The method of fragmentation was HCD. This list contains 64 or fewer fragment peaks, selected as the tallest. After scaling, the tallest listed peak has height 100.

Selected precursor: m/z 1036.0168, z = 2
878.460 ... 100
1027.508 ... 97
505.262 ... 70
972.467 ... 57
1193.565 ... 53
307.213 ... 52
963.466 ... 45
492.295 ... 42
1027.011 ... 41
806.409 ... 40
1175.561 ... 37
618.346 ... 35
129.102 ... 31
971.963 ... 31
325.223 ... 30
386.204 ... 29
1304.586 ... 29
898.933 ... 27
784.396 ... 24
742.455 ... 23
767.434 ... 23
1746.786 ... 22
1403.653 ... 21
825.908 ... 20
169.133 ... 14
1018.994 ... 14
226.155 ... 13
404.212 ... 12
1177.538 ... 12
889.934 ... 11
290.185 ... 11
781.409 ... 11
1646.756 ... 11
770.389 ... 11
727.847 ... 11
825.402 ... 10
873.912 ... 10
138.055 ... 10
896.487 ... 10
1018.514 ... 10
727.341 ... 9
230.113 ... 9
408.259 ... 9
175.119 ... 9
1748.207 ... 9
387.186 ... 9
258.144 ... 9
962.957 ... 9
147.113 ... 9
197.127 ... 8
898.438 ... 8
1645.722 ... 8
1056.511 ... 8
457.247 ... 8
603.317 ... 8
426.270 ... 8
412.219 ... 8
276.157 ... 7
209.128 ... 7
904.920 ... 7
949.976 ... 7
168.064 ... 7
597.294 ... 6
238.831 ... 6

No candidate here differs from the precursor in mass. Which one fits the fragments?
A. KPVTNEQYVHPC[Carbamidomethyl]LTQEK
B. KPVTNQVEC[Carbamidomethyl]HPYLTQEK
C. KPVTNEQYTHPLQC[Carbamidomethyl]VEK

B fits best.

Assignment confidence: high
What each peak is:
| m/z | ion |
|---|---|
| 147.113 | y1 |
| 276.157 | y2 |
| 404.212 | y3 |
| 505.262 | y4 |
| 618.346 | y5 |
| 781.409 | y6 |
| 878.460 | y7 |
| 1175.561 | y9 |
| 1304.586 | y10 |
| 1403.653 | y11 |
| 1746.786 | y14 |
| 873.912 | y14++ |
| 971.963 | y16++ |
| 226.155 | b2 |
| 325.223 | b3 |
| 426.270 | b4 |
| 767.434 | b7 |
| 896.487 | b8 |
| 1056.511 | b9 |
| 1193.565 | b10 |
| 597.294 | b10++ |
| 727.341 | b12++ |
| 898.438 | b15++ |
| 962.957 | b16++ |
| 129.102 | y1-H2O |
| 258.144 | y2-H2O |
| 386.204 | y3-H2O |
| 387.186 | y3-NH3 |
| 963.466 | y16-NH3++ |
| 209.128 | b2-NH3 |
| 307.213 | b3-H2O |
| 408.259 | b4-H2O |
| 825.402 | b14-H2O++ |
| 825.908 | b14-NH3++ |
| 889.934 | b15-NH3++ |
| 1027.011 | p-H2O++ |
| 1027.508 | p-NH3++ |
| 169.133 | internal PV-CO |
| 197.127 | internal PV |
| 230.113 | internal TQ |
| 412.219 | internal PVTN |
| 603.317 | internal PYLTQ |
| 727.847 | b12++ isotope |
| 972.467 | y16++ isotope |